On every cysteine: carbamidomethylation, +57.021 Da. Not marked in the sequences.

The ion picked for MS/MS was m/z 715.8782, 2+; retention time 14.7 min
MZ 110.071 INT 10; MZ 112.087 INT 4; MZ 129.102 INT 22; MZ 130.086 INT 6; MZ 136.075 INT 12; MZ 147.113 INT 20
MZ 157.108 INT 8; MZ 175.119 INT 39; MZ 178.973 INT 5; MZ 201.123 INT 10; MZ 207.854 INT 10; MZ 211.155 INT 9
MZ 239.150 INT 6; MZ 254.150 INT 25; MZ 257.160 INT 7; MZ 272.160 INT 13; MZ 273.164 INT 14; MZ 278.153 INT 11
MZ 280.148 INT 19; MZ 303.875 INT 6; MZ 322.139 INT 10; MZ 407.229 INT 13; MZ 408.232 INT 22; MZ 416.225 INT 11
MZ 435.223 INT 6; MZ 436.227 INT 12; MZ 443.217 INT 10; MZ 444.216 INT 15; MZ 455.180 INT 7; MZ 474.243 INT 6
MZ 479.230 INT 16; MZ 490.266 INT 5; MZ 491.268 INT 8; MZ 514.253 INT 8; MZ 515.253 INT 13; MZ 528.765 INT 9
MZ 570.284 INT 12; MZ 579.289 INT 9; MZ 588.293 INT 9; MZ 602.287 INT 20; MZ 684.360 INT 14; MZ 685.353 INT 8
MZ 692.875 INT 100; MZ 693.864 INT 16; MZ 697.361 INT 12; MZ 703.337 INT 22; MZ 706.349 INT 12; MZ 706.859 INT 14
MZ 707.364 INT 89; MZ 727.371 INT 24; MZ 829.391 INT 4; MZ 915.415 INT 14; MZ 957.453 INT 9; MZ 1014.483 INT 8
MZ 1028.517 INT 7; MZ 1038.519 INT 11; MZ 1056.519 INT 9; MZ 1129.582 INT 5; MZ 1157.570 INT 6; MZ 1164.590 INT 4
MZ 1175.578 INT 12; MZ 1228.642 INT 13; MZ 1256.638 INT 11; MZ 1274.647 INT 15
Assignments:
mz,ion
110.071,imm(H)
112.087,imm(R-NH3)
136.075,imm(Y)
157.108,y_1-H2O
175.119,y_1
239.150,b_2-NH3
257.160,y_2-NH3
322.139,internal GTY
479.230,b_8++
528.765,b_9++
570.284,b_10-H2O++
579.289,b_10++
588.293,y_10++
707.364,precursor-NH3++
829.391,b_7
957.453,b_8
1038.519,y_9
1056.519,b_9
1157.570,b_10
1175.578,y_10
1228.642,a_11
1256.638,b_11
1274.647,y_11
Peptide candidates:
1. RVHS(fo)GTYQVTVR [0.55]
2. RVHSGT(fo)YQVTVR [0.30]
3. another sequence or form [0.15]
These differ only in where the modification sits.
Taxon: Homo sapiens
Measured neutral mass: 1429.742 Da

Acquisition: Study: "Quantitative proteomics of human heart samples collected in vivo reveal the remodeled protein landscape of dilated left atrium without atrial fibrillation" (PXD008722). Source organism: Homo sapiens. The sample: material: right atrium biopsy; clinical group: mitral valve regurgitation; fraction: 1. Proteolysis: trypsin. The mass spectrometer used was Q Exactive, with HCD as the fragmentation method.